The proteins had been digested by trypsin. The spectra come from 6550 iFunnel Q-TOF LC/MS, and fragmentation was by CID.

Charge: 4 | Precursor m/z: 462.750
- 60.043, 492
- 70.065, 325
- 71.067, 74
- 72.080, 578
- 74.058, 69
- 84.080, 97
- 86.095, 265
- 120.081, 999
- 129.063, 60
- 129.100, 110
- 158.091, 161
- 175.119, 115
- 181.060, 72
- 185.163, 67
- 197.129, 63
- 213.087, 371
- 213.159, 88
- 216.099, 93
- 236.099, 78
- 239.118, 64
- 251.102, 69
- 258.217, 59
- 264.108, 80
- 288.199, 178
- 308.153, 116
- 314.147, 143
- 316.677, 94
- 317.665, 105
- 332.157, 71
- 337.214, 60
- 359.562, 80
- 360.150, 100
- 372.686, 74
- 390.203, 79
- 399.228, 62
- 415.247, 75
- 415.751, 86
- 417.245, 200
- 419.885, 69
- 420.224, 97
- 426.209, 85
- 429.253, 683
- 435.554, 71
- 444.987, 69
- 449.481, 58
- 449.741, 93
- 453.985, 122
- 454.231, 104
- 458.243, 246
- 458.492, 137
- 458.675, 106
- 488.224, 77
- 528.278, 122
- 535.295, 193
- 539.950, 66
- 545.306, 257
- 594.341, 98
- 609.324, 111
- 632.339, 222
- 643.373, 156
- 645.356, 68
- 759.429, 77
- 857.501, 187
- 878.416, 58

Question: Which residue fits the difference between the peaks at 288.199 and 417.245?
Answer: It works out to 129.046, which fits glutamate (E) (residue mass 129.043).

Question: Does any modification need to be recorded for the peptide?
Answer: No reportable modification.

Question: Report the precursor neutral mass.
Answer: With 1.00728 as the proton mass, (m/z − 1.00728) × 4 = 1846.971 Da.

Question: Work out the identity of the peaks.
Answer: 120.08 (imm F), 429.25 (b8^2+), 72.08 (imm V), 60.04 (imm S), 213.09 (internal PD), 70.07 (imm P), 86.10 (imm L/I), 545.31 (y4), 458.24 (parent-H2O^4+), 632.34 (y5), 417.25 (y3), 535.30 (b10^2+), 857.50 (b8), 288.20 (y2), 158.09 (y1-NH3), 458.49 (parent-NH3^4+), 528.28 (y4-NH3), 175.12 (y1), 316.68 (y5^2+), 216.10 (internal SQ), 213.16 (b2), 390.20 (y6^2+), 185.16 (a2), 197.13 (internal VP)

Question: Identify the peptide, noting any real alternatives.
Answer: VLHHTIGVPDFSQELR (secure)

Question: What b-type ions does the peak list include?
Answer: b2, b8 and b10.

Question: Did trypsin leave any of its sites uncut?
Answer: No site was missed.

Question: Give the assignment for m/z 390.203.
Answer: m/z 390.203 is labelled y6^2+, which refers to the last 6 residues (FSQELR), charge 2+.

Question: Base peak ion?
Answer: Peak m/z 120.081 -> imm F: the immonium ion of phenylalanine.